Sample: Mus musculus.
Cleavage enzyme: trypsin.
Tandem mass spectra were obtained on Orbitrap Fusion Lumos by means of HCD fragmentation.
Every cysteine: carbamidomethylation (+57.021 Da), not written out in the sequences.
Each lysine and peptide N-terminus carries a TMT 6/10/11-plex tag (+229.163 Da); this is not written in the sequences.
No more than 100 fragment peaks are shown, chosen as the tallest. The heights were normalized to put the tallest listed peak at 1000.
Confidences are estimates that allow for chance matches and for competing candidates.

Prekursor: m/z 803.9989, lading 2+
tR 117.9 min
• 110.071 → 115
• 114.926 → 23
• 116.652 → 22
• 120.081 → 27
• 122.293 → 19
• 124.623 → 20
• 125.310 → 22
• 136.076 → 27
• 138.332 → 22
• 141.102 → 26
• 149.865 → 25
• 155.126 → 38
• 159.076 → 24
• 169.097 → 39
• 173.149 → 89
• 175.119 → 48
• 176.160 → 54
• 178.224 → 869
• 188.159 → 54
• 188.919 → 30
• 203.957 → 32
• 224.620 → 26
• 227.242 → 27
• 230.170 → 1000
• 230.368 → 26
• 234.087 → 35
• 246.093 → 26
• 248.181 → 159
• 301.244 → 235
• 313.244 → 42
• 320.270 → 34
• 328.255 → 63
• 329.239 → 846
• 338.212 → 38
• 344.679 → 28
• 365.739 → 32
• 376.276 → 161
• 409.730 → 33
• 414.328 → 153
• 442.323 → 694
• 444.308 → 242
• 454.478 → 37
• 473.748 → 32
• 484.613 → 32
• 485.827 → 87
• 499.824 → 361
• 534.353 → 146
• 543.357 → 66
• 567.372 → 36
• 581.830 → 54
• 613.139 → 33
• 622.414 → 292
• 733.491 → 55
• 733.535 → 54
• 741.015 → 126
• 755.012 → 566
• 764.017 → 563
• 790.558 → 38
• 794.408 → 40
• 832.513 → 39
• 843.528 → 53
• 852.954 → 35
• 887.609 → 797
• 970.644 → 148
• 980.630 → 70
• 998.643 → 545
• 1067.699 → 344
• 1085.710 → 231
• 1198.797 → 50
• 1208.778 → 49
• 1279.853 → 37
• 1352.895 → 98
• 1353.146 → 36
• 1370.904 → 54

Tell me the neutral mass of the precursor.
It comes to 1605.983 Da, via (m/z − 1.00728) × 2.

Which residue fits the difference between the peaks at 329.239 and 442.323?
Delta = 113.084; match: leucine or isoleucine (L/I) (residue mass 113.084).

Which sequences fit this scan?
VIPT[Phospho]PGKK (confidence 0.99)

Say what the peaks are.
230.170	intact tag
329.239	b1
887.609	y4
442.323	b2
755.012	parent-H3PO4^2
1067.699	y6-H3PO4
622.414	b4-H3PO4
444.308	y4^2
301.244	a1
376.276	y1
414.328	a2
970.644	y5-H3PO4
534.353	y6-H3PO4^2
485.827	y5-H3PO4^2
733.535	y2
790.558	y3
567.372	b7-H3PO4^2

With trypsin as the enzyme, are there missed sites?
n = 1; after K7.